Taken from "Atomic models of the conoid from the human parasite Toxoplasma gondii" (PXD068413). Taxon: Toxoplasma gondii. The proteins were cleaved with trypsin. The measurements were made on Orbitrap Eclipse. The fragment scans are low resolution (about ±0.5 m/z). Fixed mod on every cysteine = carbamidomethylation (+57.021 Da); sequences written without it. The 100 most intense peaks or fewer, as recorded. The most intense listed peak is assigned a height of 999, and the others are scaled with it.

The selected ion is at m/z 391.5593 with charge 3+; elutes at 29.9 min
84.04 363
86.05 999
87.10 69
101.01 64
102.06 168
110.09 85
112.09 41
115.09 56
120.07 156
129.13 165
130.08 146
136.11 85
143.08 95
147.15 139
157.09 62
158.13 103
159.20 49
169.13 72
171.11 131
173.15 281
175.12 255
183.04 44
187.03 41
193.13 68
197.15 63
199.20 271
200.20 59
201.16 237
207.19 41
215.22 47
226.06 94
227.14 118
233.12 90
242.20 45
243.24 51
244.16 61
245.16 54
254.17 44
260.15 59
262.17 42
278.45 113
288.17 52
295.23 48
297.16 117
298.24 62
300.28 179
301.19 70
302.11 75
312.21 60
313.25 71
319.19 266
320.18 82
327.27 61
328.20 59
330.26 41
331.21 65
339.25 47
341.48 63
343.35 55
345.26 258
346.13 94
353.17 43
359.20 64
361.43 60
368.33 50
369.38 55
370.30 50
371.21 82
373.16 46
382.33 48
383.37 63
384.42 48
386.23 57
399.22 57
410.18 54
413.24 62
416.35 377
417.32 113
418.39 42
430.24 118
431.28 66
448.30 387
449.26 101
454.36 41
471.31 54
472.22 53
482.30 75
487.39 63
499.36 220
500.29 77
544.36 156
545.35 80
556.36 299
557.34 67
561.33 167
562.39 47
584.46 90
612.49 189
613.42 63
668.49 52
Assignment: KAIGEILEGSR - 99%
Elemental formula: C50H89N15O17; Mass error: -0.0 ppm; Backbone bonds with an ion: 7 of 10; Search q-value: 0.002; Organism: Toxoplasma gondii; Precursor neutral mass: 1171.656 Da; Order taken from the database: K1-I3, G4-E5
Ion assignments: 86.05 = Imm-L/I, 158.13 = y1-17, 175.12 = y1, 262.17 = y2, 313.25 = b3, 319.19 = y3, 430.24 = y4-18, 448.30 = y4, 449.26 = y4 iso1, 499.36 = b5, 500.29 = b5 iso1, 544.36 = y5-17, 561.33 = y5, 562.39 = y5 iso1, 612.49 = b6, 613.42 = b6 iso1